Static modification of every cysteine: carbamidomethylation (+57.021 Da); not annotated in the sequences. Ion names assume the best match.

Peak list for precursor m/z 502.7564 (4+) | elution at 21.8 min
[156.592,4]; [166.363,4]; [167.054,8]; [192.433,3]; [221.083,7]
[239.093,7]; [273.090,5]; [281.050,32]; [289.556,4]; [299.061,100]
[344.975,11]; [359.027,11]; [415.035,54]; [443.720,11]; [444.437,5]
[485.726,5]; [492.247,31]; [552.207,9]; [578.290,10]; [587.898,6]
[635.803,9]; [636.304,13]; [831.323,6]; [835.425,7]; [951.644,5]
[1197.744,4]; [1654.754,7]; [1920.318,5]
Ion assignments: 443.720 y7++, 492.247 y8++, 578.290 y10++, 635.803 y11++, 636.304 y11++ 13C, 835.425 b7-H2O+
Proposed peptide: ELREPLDATPPAEREER
Confidence: highly likely, 90%
Formula: C84H138N26O31 | Precursor mass error: -2.8 ppm | Bond coverage: 4 of 16

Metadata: Protease used: trypsin. Spectra were recorded on Orbitrap Fusion Lumos using HCD fragmentation.